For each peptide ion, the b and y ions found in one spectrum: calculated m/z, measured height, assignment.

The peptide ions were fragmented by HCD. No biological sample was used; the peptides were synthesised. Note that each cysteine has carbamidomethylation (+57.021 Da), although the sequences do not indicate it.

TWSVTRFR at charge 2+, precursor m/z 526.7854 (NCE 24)
    m/z 878.452 I 50.7 = b7
    m/z 765.437 I 95.9 = y6
    m/z 678.405 I 12.3 = y5
    m/z 579.336 I 16.4 = y4
    m/z 476.262 I 39.7 = y7²⁺
    m/z 383.222 I 16.4 = y6²⁺
    m/z 322.187 I 12.3 = y2
    m/z 288.134 I 100.0 = b2
    m/z 175.119 I 68.5 = y1

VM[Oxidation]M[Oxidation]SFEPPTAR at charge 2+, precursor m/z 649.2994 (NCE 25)
    m/z 1051.488 I 50.0 = y9
    m/z 904.452 I 29.0 = y8
    m/z 817.420 I 21.0 = y7
    m/z 757.290 I 22.0 = b6
    m/z 670.352 I 27.0 = y6
    m/z 628.247 I 7.0 = b5
    m/z 599.765 I 27.0 = y10²⁺
    m/z 541.309 I 100.0 = y5
    m/z 526.247 I 9.0 = y9²⁺
    m/z 481.179 I 9.0 = b4
    m/z 444.257 I 5.0 = y4
    m/z 394.146 I 12.0 = b3
    m/z 247.111 I 29.0 = b2
    m/z 246.156 I 3.0 = y2
    m/z 175.119 I 4.0 = y1

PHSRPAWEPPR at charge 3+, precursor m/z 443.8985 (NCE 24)
    m/z 852.436 I 2.0 = y7
    m/z 684.346 I 2.0 = y5
    m/z 616.818 I 87.0 = y10²⁺
    m/z 548.288 I 100.0 = y9²⁺
    m/z 529.762 I 1.0 = b9²⁺
    m/z 504.772 I 3.0 = y8²⁺
    m/z 498.267 I 4.0 = y4
    m/z 481.236 I 10.0 = b8²⁺
    m/z 478.252 I 1.0 = b4
    m/z 426.722 I 2.0 = y7²⁺
    m/z 416.714 I 3.0 = b7²⁺
    m/z 369.224 I 23.0 = y3
    m/z 323.675 I 2.0 = b6²⁺
    m/z 272.172 I 2.0 = y2
    m/z 239.630 I 2.0 = b4²⁺
    m/z 235.119 I 26.0 = b2
    m/z 185.116 I 2.0 = y3²⁺
    m/z 175.119 I 3.0 = y1

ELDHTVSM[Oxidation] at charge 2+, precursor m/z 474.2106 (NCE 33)
    m/z 782.368 I 8.0 = b7
    m/z 705.287 I 10.0 = y6
    m/z 695.336 I 12.0 = b6
    m/z 596.267 I 27.0 = b5
    m/z 590.260 I 3.0 = y5
    m/z 495.220 I 13.0 = b4
    m/z 453.201 I 7.0 = y4
    m/z 253.085 I 100.0 = y2
    m/z 243.134 I 2.0 = b2
    m/z 166.053 I 97.0 = y1